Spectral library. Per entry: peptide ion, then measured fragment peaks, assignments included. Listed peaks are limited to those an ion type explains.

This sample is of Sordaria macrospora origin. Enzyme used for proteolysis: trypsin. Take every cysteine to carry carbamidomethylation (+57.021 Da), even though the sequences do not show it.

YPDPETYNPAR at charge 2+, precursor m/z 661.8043
m=102.055 h=0.063 "immonium E" / m=136.075 h=0.823 "immonium Y" / m=175.119 h=0.170 "y1" / m=233.128 h=0.352 "a2" / m=261.123 h=0.128 "b2" /
m=310.138 h=0.037 "internal PDP" / m=326.182 h=0.056 "y3-NH3" / m=343.205 h=0.252 "y3" / m=376.149 h=0.448 "b3" / m=474.232 h=0.388 "y8++" /
m=620.315 h=0.351 "y5" / m=721.361 h=0.514 "y6" / m=850.405 h=0.214 "y7" / m=947.456 h=1.000 "y8" / m=1062.481 h=0.215 "y9"
Estimated confidence: almost certain, 99%

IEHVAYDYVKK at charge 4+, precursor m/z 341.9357
m=101.108 h=0.013 "immonium K" / m=102.055 h=0.011 "immonium E" / m=110.072 h=0.119 "immonium H" / m=129.102 h=0.400 "y1-H2O" / m=130.087 h=0.066 "y1-NH3" /
m=136.076 h=1.000 "immonium Y" / m=143.118 h=0.058 "internal VA-CO" / m=147.113 h=0.125 "y1" / m=171.113 h=0.018 "internal VA" / m=209.141 h=0.019 "internal HV-CO" /
m=228.171 h=0.089 "internal VK" / m=237.136 h=0.022 "internal HV" / m=239.116 h=0.014 "internal EH-CO" / m=249.097 h=0.260 "internal EH-H2O" / m=251.104 h=0.057 "internal YD-CO" /
m=257.197 h=0.052 "y2-H2O" / m=258.182 h=0.027 "y2-NH3" / m=267.109 h=0.180 "internal EH" / m=269.175 h=0.052 "y4++" / m=275.208 h=0.207 "y2" /
m=279.098 h=0.084 "internal YD" / m=308.174 h=0.013 "internal HVA" / m=348.166 h=0.166 "internal EHV-H2O" / m=350.135 h=0.011 "internal AYD" / m=362.183 h=0.016 "b3-H2O" /
m=366.177 h=0.139 "internal EHV" / m=374.277 h=0.194 "y3" / m=378.169 h=0.018 "internal DYV" / m=380.192 h=0.095 "b3" / m=437.215 h=0.162 "internal EHVA" /
m=442.158 h=0.012 "internal YDY" / m=449.204 h=0.016 "internal VAYD" / m=537.340 h=0.182 "y4" / m=550.297 h=0.020 "b5" / m=652.368 h=0.214 "y5" /
m=713.356 h=0.016 "b6" / m=815.423 h=0.109 "y6" / m=886.463 h=0.058 "y7"
Estimated confidence: almost certain, 99%

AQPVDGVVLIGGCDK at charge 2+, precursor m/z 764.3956
m=129.102 h=0.053 "y1-H2O" / m=130.086 h=0.014 "y1-NH3" / m=147.112 h=0.054 "y1" / m=169.133 h=0.577 "internal PV-CO" / m=172.108 h=0.043 "a2" /
m=183.076 h=0.400 "b2-NH3" / m=197.128 h=0.300 "internal PV" / m=200.103 h=0.498 "b2" / m=226.118 h=0.016 "internal QP" / m=244.128 h=0.031 "y2-H2O" /
m=256.166 h=0.015 "internal GVV" / m=262.140 h=0.042 "y2" / m=272.123 h=0.083 "internal VDG" / m=297.155 h=0.042 "b3" / m=312.155 h=0.396 "internal PVD" /
m=325.188 h=0.011 "internal QPV" / m=369.176 h=0.192 "internal PVDG" / m=369.249 h=0.027 "internal GVVL" / m=371.193 h=0.072 "internal VDGV" / m=390.107 h=0.030 "internal GGCD" /
m=422.168 h=0.047 "y3" / m=468.245 h=0.284 "internal PVDGV" / m=479.190 h=0.131 "y4" / m=536.213 h=0.713 "y5" / m=567.313 h=0.216 "internal PVDGVV" /
m=649.296 h=0.482 "y6" / m=664.847 h=0.264 "y13++" / m=719.868 h=0.018 "y14-H2O++" / m=744.365 h=0.013 "y7-H2O" / m=762.381 h=0.602 "y7" /
m=861.449 h=0.836 "y8" / m=960.515 h=0.121 "y9" / m=1017.543 h=0.501 "y10" / m=1132.566 h=1.000 "y11" / m=1231.635 h=0.206 "y12" /
m=1328.686 h=0.998 "y13"
Estimated confidence: almost certain, 99%

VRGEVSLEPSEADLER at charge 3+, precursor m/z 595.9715
m=157.098 h=0.039 "internal PS-CO" / m=167.082 h=0.023 "internal PS-H2O" / m=173.129 h=0.027 "internal SL-CO" / m=175.119 h=0.108 "y1" / m=185.092 h=0.047 "internal PS" /
m=199.072 h=0.015 "internal SE-H2O" / m=201.124 h=0.023 "internal SL" / m=215.140 h=0.019 "internal LE-CO" / m=217.082 h=0.017 "internal SE" / m=239.151 h=0.017 "b2-NH3" /
m=243.134 h=0.035 "internal LE" / m=256.177 h=0.017 "b2" / m=296.124 h=0.040 "internal EPS-H2O" / m=304.163 h=0.022 "y2" / m=314.135 h=0.018 "internal EPS" /
m=417.245 h=0.117 "y3" / m=442.241 h=0.048 "b4" / m=500.200 h=0.025 "internal PSEAD" / m=532.272 h=0.093 "y4" / m=541.307 h=0.052 "b5" /
m=600.349 h=0.030 "a6" / m=603.311 h=0.199 "y5" / m=610.331 h=0.167 "b6-H2O" / m=628.343 h=0.264 "b6" / m=713.431 h=0.166 "a7" /
m=732.353 h=0.181 "y6" / m=741.428 h=0.321 "b7" / m=801.379 h=0.016 "y7-H2O" / m=819.387 h=0.368 "y7" / m=842.473 h=0.228 "a8" /
m=870.468 h=0.610 "b8" / m=898.428 h=0.106 "y8-H2O" / m=916.439 h=1.000 "y8" / m=1027.473 h=0.011 "y9-H2O" / m=1045.473 h=0.029 "y9"
Estimated confidence: almost certain, 99%

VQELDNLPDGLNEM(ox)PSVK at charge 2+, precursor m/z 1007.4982
m=200.140 h=0.013 "a2" / m=211.108 h=0.048 "b2-NH3" / m=228.134 h=0.175 "b2" / m=230.077 h=0.022 "internal DN" / m=246.180 h=0.013 "y2" /
m=258.109 h=0.058 "internal QE" / m=340.150 h=0.025 "b3-NH3" / m=343.160 h=0.051 "internal LDN" / m=357.177 h=0.178 "b3" / m=371.194 h=0.038 "internal QEL" /
m=383.191 h=0.011 "internal LPDG" / m=430.266 h=0.174 "y4" / m=456.244 h=0.024 "internal LDNL" / m=470.260 h=0.042 "b4" / m=472.203 h=0.029 "internal ELDN" /
m=486.219 h=0.042 "internal QELD" / m=513.302 h=0.036 "y5-CH4SO" / m=557.288 h=0.013 "a5" / m=567.273 h=0.051 "b5-H2O" / m=568.256 h=0.030 "b5-NH3" /
m=577.302 h=0.065 "y5" / m=585.289 h=0.080 "b5" / m=626.280 h=0.033 "internal PDGLNE" / m=642.343 h=0.011 "y6-CH4SO" / m=681.312 h=0.016 "b6-H2O" /
m=682.304 h=0.109 "b6-NH3" / m=699.329 h=0.066 "b6" / m=706.341 h=0.035 "y6" / m=756.388 h=0.033 "y7-CH4SO" / m=784.422 h=0.015 "a7" /
m=794.402 h=0.018 "b7-H2O" / m=795.391 h=0.049 "b7-NH3" / m=812.414 h=0.165 "b7" / m=820.381 h=0.072 "y7" / m=926.494 h=0.071 "y9-CH4SO" /
m=990.489 h=0.130 "y9" / m=1041.515 h=0.019 "y10-CH4SO" / m=1105.502 h=0.048 "y10" / m=1138.576 h=0.717 "y11-CH4SO" / m=1184.564 h=0.072 "y11-H2O" /
m=1185.540 h=0.013 "y11-NH3" / m=1202.573 h=1.000 "y11" / m=1315.653 h=0.059 "y12" / m=1365.695 h=0.046 "y13-CH4SO" / m=1429.688 h=0.061 "y13" /
m=1480.734 h=0.058 "y14-CH4SO" / m=1544.709 h=0.073 "y14" / m=1786.850 h=0.015 "y16"
Estimated confidence: almost certain, 99%

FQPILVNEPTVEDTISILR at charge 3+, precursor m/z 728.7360
m=171.113 h=0.090 "internal PT-CO" / m=173.128 h=0.036 "internal TV-CO" / m=175.119 h=0.122 "y1" / m=181.097 h=0.093 "internal PT-H2O" / m=183.149 h=0.273 "internal PI-CO" /
m=199.108 h=0.078 "internal PT" / m=201.123 h=0.044 "internal TV" / m=211.144 h=0.293 "internal PI" / m=214.118 h=0.033 "internal VN" / m=216.098 h=0.024 "internal NE-CO" /
m=226.081 h=0.055 "internal NE-H2O" / m=229.118 h=0.043 "internal VE" / m=244.092 h=0.100 "internal NE" / m=248.139 h=0.016 "a2" / m=259.107 h=0.209 "b2-NH3" /
m=271.176 h=0.016 "y2-NH3" / m=276.133 h=0.535 "b2" / m=280.165 h=0.033 "internal PTV-H2O" / m=288.204 h=0.097 "y2" / m=298.175 h=0.016 "internal PTV" /
m=324.227 h=0.418 "internal PIL" / m=327.202 h=0.048 "internal LVN" / m=341.143 h=0.016 "internal NEP" / m=343.160 h=0.059 "internal VNE" / m=373.186 h=0.015 "b3" /
m=401.287 h=0.084 "y3" / m=423.295 h=0.154 "internal PILV" / m=427.221 h=0.039 "internal EPTV" / m=456.241 h=0.036 "internal LVNE" / m=458.274 h=0.014 "a4" /
m=471.296 h=0.018 "y4-NH3" / m=486.267 h=0.062 "b4" / m=488.318 h=0.474 "y4" / m=537.337 h=0.058 "internal PILVN" / m=542.244 h=0.049 "internal PTVED" /
m=599.356 h=0.122 "b5" / m=601.402 h=0.246 "y5" / m=666.379 h=0.252 "internal PILVNE" / m=698.425 h=0.133 "b6" / m=702.449 h=0.469 "y6" /
m=795.440 h=0.018 "b7-NH3" / m=799.456 h=0.064 "y7-H2O" / m=812.461 h=0.027 "b7" / m=817.476 h=0.607 "y7" / m=924.472 h=0.019 "b8-NH3" /
m=928.520 h=0.085 "y8-H2O" / m=929.492 h=0.068 "y8-NH3" / m=941.500 h=0.137 "b8" / m=946.519 h=1.000 "y8" / m=1045.588 h=0.395 "y9" /
m=1128.628 h=0.043 "y10-H2O" / m=1139.614 h=0.019 "b10" / m=1146.631 h=0.267 "y10" / m=1225.669 h=0.301 "y11-H2O" / m=1243.687 h=0.833 "y11" /
m=1372.717 h=0.045 "y12" / m=1468.747 h=0.018 "y13-H2O" / m=1469.740 h=0.071 "y13-NH3" / m=1486.767 h=0.081 "y13" / m=1487.759 h=0.105 "y13 M+1" /
m=1567.810 h=0.036 "y14-H2O" / m=1585.826 h=0.023 "y14"
Estimated confidence: almost certain, 99%